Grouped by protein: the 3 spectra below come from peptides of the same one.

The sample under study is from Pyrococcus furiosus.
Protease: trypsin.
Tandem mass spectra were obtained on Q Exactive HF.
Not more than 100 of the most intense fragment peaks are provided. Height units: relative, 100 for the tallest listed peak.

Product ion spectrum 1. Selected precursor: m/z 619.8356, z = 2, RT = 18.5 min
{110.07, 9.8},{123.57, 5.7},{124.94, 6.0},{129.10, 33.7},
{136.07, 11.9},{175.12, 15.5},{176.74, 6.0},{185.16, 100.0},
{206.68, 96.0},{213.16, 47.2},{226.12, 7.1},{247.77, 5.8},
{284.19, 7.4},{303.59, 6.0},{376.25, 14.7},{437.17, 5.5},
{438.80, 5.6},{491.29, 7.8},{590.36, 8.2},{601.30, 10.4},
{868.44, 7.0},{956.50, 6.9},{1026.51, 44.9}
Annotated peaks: y3+ +KTK = 376.25 | y4+ +D = 491.29 | y5+ +V = 590.36 | y7+ +YD = 868.44 | y9+ +AS = 1026.51 | b2+ +IV = 213.16 | b3+ +A = 284.19 | y1-H2O+ = 129.10 | a2+ = 185.16 | int. ASYD = 437.17 | Y immonium = 136.07
Plausible peptides:
1. IVASYDVDKTK [99%]

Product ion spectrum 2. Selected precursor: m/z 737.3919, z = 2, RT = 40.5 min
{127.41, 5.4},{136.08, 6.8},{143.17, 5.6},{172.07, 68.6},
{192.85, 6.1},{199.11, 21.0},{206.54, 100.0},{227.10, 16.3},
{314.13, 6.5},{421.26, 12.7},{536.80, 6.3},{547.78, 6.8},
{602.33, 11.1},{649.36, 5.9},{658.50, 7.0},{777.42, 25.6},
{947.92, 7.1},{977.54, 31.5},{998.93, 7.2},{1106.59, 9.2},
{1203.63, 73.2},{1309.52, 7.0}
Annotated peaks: y3+ +FVR = 421.26 | y5+ +EV = 649.36 | y6+ +Q = 777.42 | y8+ +SL = 977.54 | y9+ +E = 1106.59 | y10+ +P = 1203.63 | y10++ = 602.33 | b2+ +GN = 172.07 | int. PE-CO = 199.11 | int. PE = 227.10 | int. PES = 314.13
Plausible peptides:
1. GNVPESLQEVFVR [99%]

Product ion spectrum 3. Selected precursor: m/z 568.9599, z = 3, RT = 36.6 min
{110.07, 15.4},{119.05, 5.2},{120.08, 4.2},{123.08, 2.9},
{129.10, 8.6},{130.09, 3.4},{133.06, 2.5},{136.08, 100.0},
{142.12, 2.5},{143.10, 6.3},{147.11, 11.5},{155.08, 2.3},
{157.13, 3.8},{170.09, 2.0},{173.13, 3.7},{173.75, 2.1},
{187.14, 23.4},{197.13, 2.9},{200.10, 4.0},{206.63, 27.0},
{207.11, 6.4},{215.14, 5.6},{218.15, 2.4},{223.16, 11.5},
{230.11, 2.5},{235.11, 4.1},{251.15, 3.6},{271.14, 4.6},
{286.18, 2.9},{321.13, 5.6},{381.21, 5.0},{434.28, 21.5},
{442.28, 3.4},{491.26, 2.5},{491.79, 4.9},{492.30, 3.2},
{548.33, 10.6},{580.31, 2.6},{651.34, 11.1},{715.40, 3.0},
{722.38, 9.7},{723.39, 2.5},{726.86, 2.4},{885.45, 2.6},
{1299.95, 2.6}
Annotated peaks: y1+ +K = 147.11 | y2+ +A = 218.15 | y3+ +Y = 381.21 | y5+ +AQ = 580.31 | y6+ +A = 651.34 | y7+ +A = 722.38 | y8+ +Y = 885.45 | b2+ +LT = 215.14 | b3+ +A = 286.18 | y1-H2O+ = 129.10 | y1-NH3+ = 130.09 | y4-H2O+ = 491.26 | b2-H2O+ = 197.13 | a2+ = 187.14 | int. QA = 200.10 | int. AY-CO = 207.11 | int. TQ = 230.11 | int. AY = 235.11 | int. AAQ = 271.14 | Y immonium = 136.08
Plausible peptides:
1. LTATQAYAYAAAQYAK [99%]

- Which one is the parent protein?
  Myo-inositol-1-phosphate synthase (PF1616, Q8U0H3).

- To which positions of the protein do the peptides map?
  IVASYDVDKTK (48-58), GNVPESLQEVFVR (73-85), LTATQAYAYAAAQYAK (158-173).

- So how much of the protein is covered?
  Residue count: 40 covered of 383 total (10%).